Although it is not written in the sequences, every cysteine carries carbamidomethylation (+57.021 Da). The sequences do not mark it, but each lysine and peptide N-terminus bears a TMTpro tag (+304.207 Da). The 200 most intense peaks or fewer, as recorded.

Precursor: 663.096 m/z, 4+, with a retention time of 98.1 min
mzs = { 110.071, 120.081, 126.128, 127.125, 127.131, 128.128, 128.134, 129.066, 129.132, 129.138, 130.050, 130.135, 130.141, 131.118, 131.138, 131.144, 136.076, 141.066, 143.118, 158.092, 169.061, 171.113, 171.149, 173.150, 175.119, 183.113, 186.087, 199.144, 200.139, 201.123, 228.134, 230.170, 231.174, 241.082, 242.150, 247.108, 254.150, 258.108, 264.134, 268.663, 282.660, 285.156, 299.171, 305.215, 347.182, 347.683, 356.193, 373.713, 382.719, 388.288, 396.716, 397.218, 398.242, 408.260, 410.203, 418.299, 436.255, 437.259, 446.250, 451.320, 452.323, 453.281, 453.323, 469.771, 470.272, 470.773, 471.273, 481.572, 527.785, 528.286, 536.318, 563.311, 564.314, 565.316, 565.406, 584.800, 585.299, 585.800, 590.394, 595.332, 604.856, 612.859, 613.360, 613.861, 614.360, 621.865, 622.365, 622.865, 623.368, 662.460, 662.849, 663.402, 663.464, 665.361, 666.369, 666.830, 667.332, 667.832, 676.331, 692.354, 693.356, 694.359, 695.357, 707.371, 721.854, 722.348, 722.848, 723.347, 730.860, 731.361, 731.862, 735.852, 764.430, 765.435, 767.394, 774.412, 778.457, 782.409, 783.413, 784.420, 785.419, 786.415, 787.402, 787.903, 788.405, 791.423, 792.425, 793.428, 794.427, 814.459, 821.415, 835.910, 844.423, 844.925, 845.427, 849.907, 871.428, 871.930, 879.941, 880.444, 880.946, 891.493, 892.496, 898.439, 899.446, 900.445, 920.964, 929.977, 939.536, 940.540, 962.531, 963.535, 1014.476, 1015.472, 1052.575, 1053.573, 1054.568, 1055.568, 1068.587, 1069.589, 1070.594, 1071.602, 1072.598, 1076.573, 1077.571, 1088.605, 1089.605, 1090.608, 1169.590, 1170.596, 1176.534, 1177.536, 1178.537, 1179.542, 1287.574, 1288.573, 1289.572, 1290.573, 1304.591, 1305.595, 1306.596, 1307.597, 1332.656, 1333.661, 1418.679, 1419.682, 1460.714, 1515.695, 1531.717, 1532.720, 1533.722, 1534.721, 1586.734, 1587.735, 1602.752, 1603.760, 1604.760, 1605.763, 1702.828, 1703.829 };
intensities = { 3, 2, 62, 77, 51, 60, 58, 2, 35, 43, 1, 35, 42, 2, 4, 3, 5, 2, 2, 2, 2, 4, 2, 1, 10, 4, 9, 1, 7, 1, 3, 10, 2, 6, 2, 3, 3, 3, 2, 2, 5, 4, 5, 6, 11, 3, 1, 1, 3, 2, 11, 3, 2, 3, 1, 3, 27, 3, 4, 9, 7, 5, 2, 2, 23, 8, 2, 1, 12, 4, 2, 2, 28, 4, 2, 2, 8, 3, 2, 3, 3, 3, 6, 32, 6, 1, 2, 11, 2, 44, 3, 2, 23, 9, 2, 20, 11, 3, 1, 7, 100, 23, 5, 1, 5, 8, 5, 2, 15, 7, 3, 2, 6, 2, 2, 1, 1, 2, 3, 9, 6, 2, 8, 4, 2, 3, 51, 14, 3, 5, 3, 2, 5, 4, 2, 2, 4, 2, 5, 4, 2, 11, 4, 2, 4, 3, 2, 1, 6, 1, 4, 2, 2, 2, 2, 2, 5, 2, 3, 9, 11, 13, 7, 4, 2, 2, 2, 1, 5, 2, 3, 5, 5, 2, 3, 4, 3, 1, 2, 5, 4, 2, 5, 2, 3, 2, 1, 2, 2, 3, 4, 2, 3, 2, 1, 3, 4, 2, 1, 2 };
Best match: MQEVVANLQYDDGSGMKR (99%)
Calculated mass: 2648.3548 Da; Matched intensity: 70%; Taxon: Homo sapiens; Order not fixed by the main ion series: G13-S14, G15-K17
Fragment ions:
126.13  reporter ion
127.13  reporter ion
127.13  reporter ion
128.13  reporter ion
128.13  reporter ion
129.13  reporter ion
129.14  reporter ion
130.14  reporter ion
130.14  reporter ion
131.14  reporter ion
131.14  reporter ion
136.08  immonium Y
143.12  VA-28 internal
158.09  y1-17
171.11  VA internal
171.15  VV-28 internal
175.12  y1
186.09  AN internal
199.14  VV internal
200.14  NL-28 internal
228.13  NL internal
242.15  LQ internal
258.11  QE internal
285.16  VAN internal
299.17  ANL internal
305.22  whole tag
356.19  NLQ internal
398.24  y4^2
408.26  a1
436.26  b1
437.26  b1 iso1
470.27  y6^2
470.77  y6^2 iso1
471.27  y6^2 iso2
527.79  y7^2
528.29  y7^2 iso1
536.32  a2
564.31  b2
565.32  b2 iso1
585.30  y8^2
585.80  y8^2 iso1
590.39  y2-17
665.36  a3
666.37  a3 iso1
666.83  y9^2
667.33  y9^2 iso1
667.83  y9^2 iso2
676.33  b3-17
693.36  b3
694.36  b3 iso1
695.36  b3 iso2
721.85  y10-18^2
722.35  y10-17^2
722.85  y10-17^2 iso1
723.35  y10-17^2 iso2
730.86  y10^2
731.36  y10^2 iso1
731.86  y10^2 iso2
764.43  a4
765.44  a4 iso1
774.41  b4-18
778.46  y4-17
787.40  y11^2
787.90  y11^2 iso1
788.41  y11^2 iso2
792.43  b4
793.43  b4 iso1
794.43  b4 iso2
835.91  y12-17^2
844.42  y12^2
844.93  y12^2 iso1
845.43  y12^2 iso2
871.43  y13-17^2
871.93  y13-17^2 iso1
879.94  y13^2
880.44  y13^2 iso1
880.95  y13^2 iso2
891.49  b5
892.50  b5 iso1
920.96  y14-17^2
939.54  y6
940.54  y6 iso1
962.53  b6
963.54  b6 iso1
1054.57  y7
1055.57  y7 iso1
1076.57  b7
1077.57  b7 iso1
1169.59  y8
1170.60  y8 iso1
1332.66  y9
1333.66  y9 iso1
1460.71  y10

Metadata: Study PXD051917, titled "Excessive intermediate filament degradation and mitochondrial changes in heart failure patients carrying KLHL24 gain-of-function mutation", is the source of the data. Organism: Homo sapiens. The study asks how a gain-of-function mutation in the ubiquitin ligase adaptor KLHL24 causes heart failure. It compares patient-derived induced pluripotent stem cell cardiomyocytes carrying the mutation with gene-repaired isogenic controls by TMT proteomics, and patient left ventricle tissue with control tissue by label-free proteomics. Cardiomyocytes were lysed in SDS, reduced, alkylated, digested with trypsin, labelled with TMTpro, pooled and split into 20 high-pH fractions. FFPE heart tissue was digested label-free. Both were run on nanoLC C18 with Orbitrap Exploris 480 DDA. Cleaved with trypsin. Instrument: Orbitrap Exploris 480; fragmentation: HCD.